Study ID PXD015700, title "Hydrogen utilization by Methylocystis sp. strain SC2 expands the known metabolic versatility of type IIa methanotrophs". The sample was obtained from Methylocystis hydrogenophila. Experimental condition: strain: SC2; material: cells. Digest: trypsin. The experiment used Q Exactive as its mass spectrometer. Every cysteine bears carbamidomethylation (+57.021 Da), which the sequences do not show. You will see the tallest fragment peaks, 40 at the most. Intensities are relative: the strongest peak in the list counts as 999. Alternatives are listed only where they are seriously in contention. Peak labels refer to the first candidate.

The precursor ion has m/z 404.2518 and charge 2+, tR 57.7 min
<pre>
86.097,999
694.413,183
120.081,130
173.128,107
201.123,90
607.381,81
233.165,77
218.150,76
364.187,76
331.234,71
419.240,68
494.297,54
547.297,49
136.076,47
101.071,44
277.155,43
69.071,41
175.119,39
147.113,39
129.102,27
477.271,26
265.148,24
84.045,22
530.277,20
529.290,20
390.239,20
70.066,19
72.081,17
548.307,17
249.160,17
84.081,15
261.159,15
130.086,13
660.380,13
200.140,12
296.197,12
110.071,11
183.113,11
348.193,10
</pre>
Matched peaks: K-NH3 immonium 84.081, L/I immonium 86.097, y1-H2O+ 129.102, y1-NH3+ 130.086, Y immonium 136.076, y1+ 147.113, a2+ 173.128, b2-H2O+ 183.113, y2-H2O+ 200.140, b2+ 201.123, y2+ 218.150, internal-LY-CO 249.160, internal-LY 277.155, b3-H2O+ 296.197, y3+ 331.234, internal-YLA 348.193, internal-SLY 364.187, internal-LYL 390.239, b4+ 477.271, y4+ 494.297, y5+ 607.381, y6+ 694.413
Sequence: ISLYLAK 99%
Share of listed intensity explained: 76%
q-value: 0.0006
Precursor neutral mass: 806.489 Da
Order not fixed by the main ion series: none